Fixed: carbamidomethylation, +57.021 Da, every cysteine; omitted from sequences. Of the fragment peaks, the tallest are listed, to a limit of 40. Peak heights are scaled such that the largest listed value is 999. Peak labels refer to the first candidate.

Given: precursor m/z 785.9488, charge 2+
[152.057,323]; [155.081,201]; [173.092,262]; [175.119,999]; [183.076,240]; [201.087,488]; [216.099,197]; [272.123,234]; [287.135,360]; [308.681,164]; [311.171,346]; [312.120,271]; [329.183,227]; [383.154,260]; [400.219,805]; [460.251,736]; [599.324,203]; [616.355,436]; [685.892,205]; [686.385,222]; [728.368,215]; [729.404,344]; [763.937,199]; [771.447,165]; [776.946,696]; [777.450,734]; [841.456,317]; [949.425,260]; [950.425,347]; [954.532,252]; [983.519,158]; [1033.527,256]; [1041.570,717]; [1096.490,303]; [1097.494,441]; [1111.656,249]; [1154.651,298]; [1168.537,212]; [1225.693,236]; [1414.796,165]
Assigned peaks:
175.119,y1
460.251,y4
616.355,y5
685.892,y12 2+
729.404,y13 2+
329.183,b3
400.219,b4
1111.656,b10
599.324,y5-NH3
728.368,y6-NH3
841.456,y7-NH3
954.532,y8-NH3
1041.570,y9-NH3
1154.651,y10-NH3
1225.693,y11-NH3
311.171,b3-H2O
776.946,parent-H2O 2+
216.099,SQ internal
287.135,SQA internal
777.450,parent-H2O 2+ 13C
Likeliest peptide: ISQAISLLERPTSR
ID confidence: 99%
Not ruled out: none close
Chemical formula: C67H119N21O22; Calculated mass: 1569.8839 Da; Precursor error: -0.5 ppm; Matched intensity: 62%; Taxon: Ruegeria pomeroyi; Order taken from the database: I5-E9, P11-S13

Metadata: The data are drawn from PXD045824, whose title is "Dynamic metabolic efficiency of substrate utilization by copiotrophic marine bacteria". The study's record names Alteromonas macleodii and Ruegeria pomeroyi DSS-3. Conditions of this sample: strain: DSS-3; material: cells; medium: glucose + acetate. Enzyme used for proteolysis: trypsin. Measured on Orbitrap Fusion.